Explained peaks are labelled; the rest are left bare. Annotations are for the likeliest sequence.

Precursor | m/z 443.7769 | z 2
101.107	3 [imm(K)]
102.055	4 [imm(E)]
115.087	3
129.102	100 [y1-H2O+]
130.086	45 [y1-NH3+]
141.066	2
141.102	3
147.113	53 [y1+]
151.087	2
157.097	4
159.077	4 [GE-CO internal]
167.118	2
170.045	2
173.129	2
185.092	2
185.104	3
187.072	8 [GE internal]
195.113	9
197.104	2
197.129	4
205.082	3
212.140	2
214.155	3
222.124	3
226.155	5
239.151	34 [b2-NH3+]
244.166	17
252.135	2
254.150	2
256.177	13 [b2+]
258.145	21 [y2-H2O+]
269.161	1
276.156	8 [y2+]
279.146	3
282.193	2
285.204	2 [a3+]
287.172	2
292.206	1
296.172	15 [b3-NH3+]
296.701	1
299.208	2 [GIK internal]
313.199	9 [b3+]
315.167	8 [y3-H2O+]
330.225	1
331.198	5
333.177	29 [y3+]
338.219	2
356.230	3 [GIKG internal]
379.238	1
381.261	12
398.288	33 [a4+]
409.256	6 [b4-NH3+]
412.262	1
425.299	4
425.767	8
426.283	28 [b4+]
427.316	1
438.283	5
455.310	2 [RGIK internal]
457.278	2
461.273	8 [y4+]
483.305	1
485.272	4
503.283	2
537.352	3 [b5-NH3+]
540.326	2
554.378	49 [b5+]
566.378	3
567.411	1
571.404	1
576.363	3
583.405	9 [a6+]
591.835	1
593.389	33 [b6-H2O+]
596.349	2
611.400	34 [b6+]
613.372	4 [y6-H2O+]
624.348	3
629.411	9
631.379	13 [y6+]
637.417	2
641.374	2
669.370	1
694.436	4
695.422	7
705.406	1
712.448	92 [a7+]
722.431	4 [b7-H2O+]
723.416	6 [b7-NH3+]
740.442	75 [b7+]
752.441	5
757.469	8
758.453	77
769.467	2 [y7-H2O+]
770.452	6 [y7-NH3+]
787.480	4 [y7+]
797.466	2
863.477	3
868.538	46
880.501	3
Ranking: {"VRGIKGEK": "99%"}
Mods: none; Formula: C38H71N13O11; Share of listed intensity explained: 71%; Bonds covered: 7 of 7; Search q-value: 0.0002; Source protein: Malate dehydrogenase, mitochondrial (mdh-2, O02640); Taxon: Caenorhabditis elegans; Precursor neutral mass: 885.539 Da; Peptide ends: one end was not made by the enzyme; Stretches of unproven order: none

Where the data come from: Taxonomy: Caenorhabditis elegans. Conditions of this sample: strain: syp-4::ha(ie29); gfp::cosa-1(meIs8); genotype: HA-tagged SYP-4, GFP-tagged COSA-1; material: meiotic nuclei from germline; time: young adult (48 hours after L1); medium: peptone-enriched nematode growth medium with E. coli OP50; treatment: bait: anti-HA antibody (SYP-4::HA); extract: anti-HA immunoprecipitation, in-gel digestion. Protein digestion was performed with chymotrypsin.